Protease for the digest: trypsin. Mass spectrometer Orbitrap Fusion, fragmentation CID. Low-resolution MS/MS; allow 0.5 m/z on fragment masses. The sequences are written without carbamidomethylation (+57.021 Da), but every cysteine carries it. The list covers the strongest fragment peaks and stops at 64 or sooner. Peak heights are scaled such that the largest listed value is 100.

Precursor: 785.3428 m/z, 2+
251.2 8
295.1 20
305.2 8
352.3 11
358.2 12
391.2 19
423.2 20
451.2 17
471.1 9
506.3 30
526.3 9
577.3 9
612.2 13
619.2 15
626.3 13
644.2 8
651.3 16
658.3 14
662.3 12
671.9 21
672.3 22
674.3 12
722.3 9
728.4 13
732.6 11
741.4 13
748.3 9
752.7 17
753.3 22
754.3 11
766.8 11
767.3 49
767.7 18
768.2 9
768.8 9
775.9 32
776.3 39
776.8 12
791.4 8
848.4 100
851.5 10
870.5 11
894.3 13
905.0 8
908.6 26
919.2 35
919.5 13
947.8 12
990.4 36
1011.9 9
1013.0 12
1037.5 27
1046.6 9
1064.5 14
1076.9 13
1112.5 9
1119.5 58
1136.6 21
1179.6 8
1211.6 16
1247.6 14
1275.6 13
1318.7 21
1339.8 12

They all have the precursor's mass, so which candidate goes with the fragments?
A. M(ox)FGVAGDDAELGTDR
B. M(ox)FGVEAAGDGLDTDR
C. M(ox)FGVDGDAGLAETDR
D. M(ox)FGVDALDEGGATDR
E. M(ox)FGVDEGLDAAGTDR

It's B: M(ox)FGVEAAGDGLDTDR.

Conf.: very strong
Labelled peaks: 295.1 (b2), 352.3 (b3), 391.2 (y3), 423.2 (a4), 451.2 (b4), 506.3 (y4), 619.2 (y5), 651.3 (b6), 658.3 (y6-H2O), 722.3 (b7), 776.3 (precursor-H2O^2), 791.4 (y7), 848.4 (y8), 894.3 (b9), 919.2 (y9), 990.4 (y10), 1064.5 (b11), 1119.5 (y11), 1179.6 (b12), 1275.6 (y13)